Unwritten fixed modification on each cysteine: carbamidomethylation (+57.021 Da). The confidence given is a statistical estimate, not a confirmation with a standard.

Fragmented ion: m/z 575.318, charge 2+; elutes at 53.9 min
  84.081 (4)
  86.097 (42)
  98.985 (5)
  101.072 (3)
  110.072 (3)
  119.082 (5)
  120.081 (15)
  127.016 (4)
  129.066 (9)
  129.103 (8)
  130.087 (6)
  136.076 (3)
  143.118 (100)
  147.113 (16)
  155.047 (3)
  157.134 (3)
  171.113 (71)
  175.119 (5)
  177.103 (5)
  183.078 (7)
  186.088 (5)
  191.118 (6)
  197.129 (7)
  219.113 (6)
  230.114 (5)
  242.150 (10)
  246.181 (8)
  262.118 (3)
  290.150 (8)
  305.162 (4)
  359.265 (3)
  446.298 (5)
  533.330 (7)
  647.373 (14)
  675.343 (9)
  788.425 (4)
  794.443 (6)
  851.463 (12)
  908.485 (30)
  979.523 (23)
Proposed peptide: GLAGGFNSSIVK
Match probability: 99%
Formula: C51H84N14O16
Monoisotopic mass: 1148.6190 Da
Cleavages seen: 10 of 11
Protein: ATP synthase gamma chain (atpG, A1B8N9)
Residues whose order the peaks leave open: G1-L2
Annotation:
84.081: imm K-17
86.097: imm L/I
101.072: internal-AG-28
120.081: imm F
129.066: internal-AG
129.103: y1-18
130.087: y1-17
143.118: a2
147.113: y1
171.113: b2
186.088: internal-AGG
242.150: b3
246.181: y2
262.118: internal-FN
359.265: y3
446.298: y4
533.330: y5
647.373: y6
794.443: y7
851.463: y8
908.485: y9
979.523: y10

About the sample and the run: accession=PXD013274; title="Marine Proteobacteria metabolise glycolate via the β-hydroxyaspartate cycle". Sample source (organism): Paracoccus denitrificans PD1222. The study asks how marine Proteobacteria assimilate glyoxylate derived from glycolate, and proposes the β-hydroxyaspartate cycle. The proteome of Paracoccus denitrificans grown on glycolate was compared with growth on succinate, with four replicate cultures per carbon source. Enzyme used for proteolysis: trypsin. Data were collected on Q Exactive.